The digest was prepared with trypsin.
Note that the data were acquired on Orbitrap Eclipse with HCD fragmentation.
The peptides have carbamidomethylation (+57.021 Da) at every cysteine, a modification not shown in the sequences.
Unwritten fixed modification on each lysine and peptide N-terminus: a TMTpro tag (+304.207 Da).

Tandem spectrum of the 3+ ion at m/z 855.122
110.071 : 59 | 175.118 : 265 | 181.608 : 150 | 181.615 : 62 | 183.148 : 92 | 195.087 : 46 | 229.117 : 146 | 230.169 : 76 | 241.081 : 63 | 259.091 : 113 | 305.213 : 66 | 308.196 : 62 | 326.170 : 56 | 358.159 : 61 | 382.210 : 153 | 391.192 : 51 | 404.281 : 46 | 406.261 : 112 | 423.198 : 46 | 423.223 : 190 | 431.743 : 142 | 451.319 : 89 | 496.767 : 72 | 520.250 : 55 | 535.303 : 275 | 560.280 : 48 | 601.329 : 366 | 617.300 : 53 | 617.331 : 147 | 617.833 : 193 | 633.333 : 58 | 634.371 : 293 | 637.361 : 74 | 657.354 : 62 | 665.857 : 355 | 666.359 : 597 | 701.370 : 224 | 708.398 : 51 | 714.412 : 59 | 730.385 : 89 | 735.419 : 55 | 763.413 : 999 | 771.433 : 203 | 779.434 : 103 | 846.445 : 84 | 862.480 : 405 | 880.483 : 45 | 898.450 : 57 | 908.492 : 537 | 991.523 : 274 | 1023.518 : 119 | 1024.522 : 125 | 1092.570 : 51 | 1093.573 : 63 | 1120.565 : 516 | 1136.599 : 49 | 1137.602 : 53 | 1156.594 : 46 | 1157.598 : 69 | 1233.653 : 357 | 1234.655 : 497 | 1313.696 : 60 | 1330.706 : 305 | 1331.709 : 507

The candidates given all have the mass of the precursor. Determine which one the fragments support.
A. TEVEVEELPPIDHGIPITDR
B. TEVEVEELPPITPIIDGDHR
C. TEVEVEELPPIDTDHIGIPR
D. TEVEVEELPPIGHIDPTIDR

Final answer: A, TEVEVEELPPIDHGIPITDR. Matched b and y ion counts: 20 for A, 14 for B, 15 for C and 16 for D.

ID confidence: confident
Annotated peaks: 763.413 b4 | 908.492 y8 | 1120.565 b7 | 1234.655 b8 isotope | 862.480 b5 | 601.329 y5 | 1233.653 b8 | 665.857 y12^2 | 1330.706 b9 | 634.371 b3 | 535.303 b2 | 991.523 b6 | 175.118 y1 | 771.433 y7 | 617.833 y11^2 isotope | 423.223 int. PPID | 617.331 y11^2 | 229.117 int. EV | 1024.522 y9 isotope | 1023.518 y9 | 259.091 int. EE | 406.261 b1 | 305.213 cleaved tag | 241.081 int. EE-H2O | 1093.573 a7 isotope | 308.196 int. LPP | 358.159 int. EVE | 110.071 immonium H | 714.412 y6 | 633.333 int. PIDHGI | 326.170 int. PID | 520.250 int. PIDHG | 735.419 a4 | 1137.602 b18^2 | 617.300 int. PPIDHG | 1092.570 a7 | 391.192 y3 | 1136.599 y10 | 560.280 int. PPIDH | 423.198 int. IDHG | 195.087 int. HG